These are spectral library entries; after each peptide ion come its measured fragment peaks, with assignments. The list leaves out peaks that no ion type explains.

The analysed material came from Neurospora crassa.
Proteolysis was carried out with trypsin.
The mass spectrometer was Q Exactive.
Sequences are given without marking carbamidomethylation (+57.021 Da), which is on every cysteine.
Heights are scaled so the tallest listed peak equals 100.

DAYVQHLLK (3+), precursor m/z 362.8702
101.072	4	imm Q
110.072	21	imm H
129.103	27	y1-H2O
130.087	21	y1-NH3
136.076	100	imm Y
147.113	26	y1
159.077	54	a2
187.072	7	b2
223.156	7	int(HL-CO)
228.136	3	int(VQ)
251.151	18	int(HL)
260.197	11	y2
266.126	6	int(QH)
311.192	3	y5-NH3^2+
365.194	9	int(VQH)
369.241	3	y6^2+
373.283	7	y3
379.209	9	int(QHL)
478.280	6	int(VQHL)
510.342	9	y4
621.377	9	y5-NH3
638.401	7	y5
737.470	4	y6
Chance of being right: 99%

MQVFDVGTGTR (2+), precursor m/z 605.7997
101.072	11	imm Q
104.054	69	imm M
120.081	100	imm F
175.120	58	y1
243.081	16	b2-NH3
260.107	57	b2
491.258	20	y5
590.327	53	y6
705.354	20	y7
852.422	40	y8
951.488	43	y9
Chance of being right: 99%

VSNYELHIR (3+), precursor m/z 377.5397
102.056	11	imm E
110.072	46	imm H
136.076	100	imm Y
158.092	7	y1-NH3
159.113	16	a2
175.120	68	y1
187.108	13	b2
213.135	26	y3^2+
288.203	34	y2
425.264	62	y3
538.347	91	y4
543.256	7	int(YELH)
650.363	9	y5-NH3
667.390	71	y5
830.448	45	y6
Chance of being right: 90%

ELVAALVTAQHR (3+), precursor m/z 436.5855
101.071	5	imm Q
102.056	8	a1
110.072	21	imm H
112.087	5	imm R-NH3
115.087	14	int(AA-CO)
143.082	12	int(AA)
143.118	13	int(VA-CO)
157.134	18	int(AL-CO)
158.092	8	y1-NH3
171.113	21	int(VA)
173.092	4	int(TA)
175.120	53	y1
185.129	14	int(AL)
185.165	27	int(LV-CO)
201.124	7	int(VT)
213.160	8	int(LV)
215.140	40	a2
225.124	9	b2-H2O
242.151	17	int(VAA)
243.133	8	b2
256.166	21	int(AAL)
295.151	5	y2-NH3
306.665	11	y5^2+
312.181	9	y2
324.193	16	b3-H2O
355.234	5	int(LVAA)
356.199	6	y6^2+
395.230	6	b4-H2O
440.237	13	y3
511.276	30	y4
595.297	8	y5-NH3
612.322	100	y5
711.391	48	y6
824.477	11	y7
895.508	6	y8
Chance of being right: 99%